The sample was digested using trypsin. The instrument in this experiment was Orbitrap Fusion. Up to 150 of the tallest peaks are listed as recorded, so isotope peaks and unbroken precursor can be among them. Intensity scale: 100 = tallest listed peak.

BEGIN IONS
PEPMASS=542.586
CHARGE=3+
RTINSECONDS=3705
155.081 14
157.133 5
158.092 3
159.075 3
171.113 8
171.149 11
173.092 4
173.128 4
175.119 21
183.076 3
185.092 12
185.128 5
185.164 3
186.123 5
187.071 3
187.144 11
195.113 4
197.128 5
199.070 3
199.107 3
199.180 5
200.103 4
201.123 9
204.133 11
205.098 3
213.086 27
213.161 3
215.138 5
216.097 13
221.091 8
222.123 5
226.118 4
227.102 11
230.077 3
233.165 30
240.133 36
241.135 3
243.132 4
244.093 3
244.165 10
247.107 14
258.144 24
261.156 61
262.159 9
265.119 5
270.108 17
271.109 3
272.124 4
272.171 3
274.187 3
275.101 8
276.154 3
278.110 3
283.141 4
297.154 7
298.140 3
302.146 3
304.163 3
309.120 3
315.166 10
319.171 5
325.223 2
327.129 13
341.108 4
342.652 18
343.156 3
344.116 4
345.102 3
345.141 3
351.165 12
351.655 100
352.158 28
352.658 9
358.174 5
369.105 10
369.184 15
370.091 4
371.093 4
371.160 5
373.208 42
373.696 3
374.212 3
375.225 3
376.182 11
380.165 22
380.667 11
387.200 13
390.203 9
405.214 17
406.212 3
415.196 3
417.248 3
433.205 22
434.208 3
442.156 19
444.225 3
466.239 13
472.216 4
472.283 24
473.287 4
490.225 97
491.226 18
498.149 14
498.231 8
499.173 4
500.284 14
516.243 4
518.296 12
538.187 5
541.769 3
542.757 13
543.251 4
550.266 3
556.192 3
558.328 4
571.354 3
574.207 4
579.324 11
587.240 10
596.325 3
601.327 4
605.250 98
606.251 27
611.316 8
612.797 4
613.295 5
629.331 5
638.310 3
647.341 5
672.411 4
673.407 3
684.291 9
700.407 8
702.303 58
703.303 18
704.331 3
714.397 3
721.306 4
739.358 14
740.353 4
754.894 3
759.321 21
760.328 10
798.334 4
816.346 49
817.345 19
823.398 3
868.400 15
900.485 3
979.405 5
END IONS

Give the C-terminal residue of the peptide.
Lysine, K.

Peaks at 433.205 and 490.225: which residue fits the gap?
The spacing of 57.020 matches glycine (G), whose residue mass is 57.021.

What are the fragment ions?
155.08 is internal GP | 185.09 is internal PD-CO | 186.12 is y2-H2O | 204.13 is y2 | 213.09 is internal PD | 215.14 is internal IE-CO | 221.09 is internal YG | 230.08 is internal DGG | 240.13 is b2-H2O | 241.14 is b2-H2O isotope | 243.13 is internal IE | 258.14 is b2 | 261.16 is y3 | 262.16 is y3 isotope | 270.11 is internal GPD | 271.11 is internal GPD isotope | 315.17 is b5-H2O++ | 327.13 is internal GGPD | 342.65 is y8-H2O++ | 343.16 is y8-H2O++ isotope | 345.10 is internal DGGD | 351.66 is y8++ | 352.16 is y8++ isotope | 352.66 is y8++ 2nd isotope | 358.17 is y4-H2O | 371.16 is y9-H2O++ | 376.18 is y4 | 380.17 is y9++ | 380.67 is y9++ isotope | 387.20 is b3-H2O | 390.20 is internal FIE | 405.21 is b3 | 415.20 is y5-H2O | 433.21 is y5 | 434.21 is y5 isotope | 442.16 is internal PDGGD | 472.22 is y6-H2O | 490.23 is y6 | 491.23 is y6 isotope | 499.17 is internal PDGGDG | 500.28 is b4-H2O | 518.30 is b4 | 587.24 is y7-H2O | 605.25 is y7 | 606.25 is y7 isotope | 629.33 is b5-H2O | 647.34 is b5 | 684.29 is y8-H2O | 702.30 is y8 | 703.30 is y8 isotope | 759.32 is y9 | 760.33 is y9 isotope | 798.33 is y10-H2O | 816.35 is y10 | 817.35 is y10 isotope | 979.41 is y11

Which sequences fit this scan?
{"EKFIEYGGPDGGDGGK": "firm, 99%"}